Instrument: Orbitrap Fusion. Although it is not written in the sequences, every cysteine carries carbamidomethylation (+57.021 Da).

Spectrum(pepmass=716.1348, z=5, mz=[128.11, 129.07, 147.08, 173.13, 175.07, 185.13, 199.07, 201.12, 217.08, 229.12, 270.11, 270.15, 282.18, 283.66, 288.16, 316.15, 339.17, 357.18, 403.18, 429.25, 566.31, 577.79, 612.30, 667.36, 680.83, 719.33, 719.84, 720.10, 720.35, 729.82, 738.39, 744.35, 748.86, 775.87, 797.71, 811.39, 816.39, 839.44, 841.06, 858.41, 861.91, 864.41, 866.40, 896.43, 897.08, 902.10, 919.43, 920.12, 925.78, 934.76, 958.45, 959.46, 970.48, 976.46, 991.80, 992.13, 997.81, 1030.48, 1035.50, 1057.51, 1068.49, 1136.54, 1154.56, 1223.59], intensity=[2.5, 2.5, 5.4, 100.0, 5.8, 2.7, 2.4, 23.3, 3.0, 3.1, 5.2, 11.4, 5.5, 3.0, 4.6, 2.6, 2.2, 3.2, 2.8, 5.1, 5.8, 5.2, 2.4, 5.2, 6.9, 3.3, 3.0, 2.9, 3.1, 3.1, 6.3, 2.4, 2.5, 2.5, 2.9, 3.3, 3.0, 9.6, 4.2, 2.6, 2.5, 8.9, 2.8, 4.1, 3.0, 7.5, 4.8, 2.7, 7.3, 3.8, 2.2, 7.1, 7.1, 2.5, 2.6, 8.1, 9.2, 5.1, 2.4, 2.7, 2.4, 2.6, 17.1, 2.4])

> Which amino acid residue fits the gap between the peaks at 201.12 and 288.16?
Gap: 87.04 | Match: serine (S) | Residue mass: 87.03

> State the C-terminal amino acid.
R, that is, arginine.

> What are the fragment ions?
| m/z | ion |
|---|---|
| 147.08 | internal-SS-CO |
| 173.13 | a(2)+ |
| 175.07 | internal-SS |
| 185.13 | y(1)+ |
| 199.07 | internal-DT-H2O |
| 201.12 | b(2)+ |
| 217.08 | internal-DT |
| 229.12 | internal-LD |
| 270.15 | b(3)-H2O+ |
| 282.18 | y(2)+ |
| 283.66 | y(4)++ |
| 288.16 | b(3)+ |
| 316.15 | internal-SLD |
| 357.18 | b(4)-H2O+ |
| 403.18 | internal-SSLD |
| 429.25 | y(3)+ |
| 566.31 | y(4)+ |
| 577.79 | y(10)++ |
| 612.30 | y(11)-H3PO4++ |
| 667.36 | y(5)+ |
| 680.83 | y(12)-H3PO4++ |
| 729.82 | y(12)++ |
| 738.39 | y(6)+ |
| 839.44 | y(7)+ |
| 866.40 | y(16)-H3PO4++ |
| 897.08 | y(23)+++ |
| 934.76 | y(24)+++ |
| 958.45 | y(25)+++ |
| 970.48 | y(8)+ |
| 992.13 | y(26)+++ |
| 1030.48 | y(27)+++ |
| 1057.51 | y(9)+ |
| 1136.54 | y(10)-H2O+ |
| 1154.56 | y(10)+ |
| 1223.59 | y(11)-H3PO4+ |

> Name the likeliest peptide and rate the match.
SLSSLDTALAELR(+10)ENHGQADHS(ph)PSMTATHFPR(+10)
Posterior probability: 99%
Also possible: nothing close

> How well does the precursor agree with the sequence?
The computed m/z is 716.1346; the error is therefore +0.2 ppm.

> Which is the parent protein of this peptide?
Bargin (BARGIN, Q6ZT62), residues 249 to 280 (not unique: other genes encoding it, 1).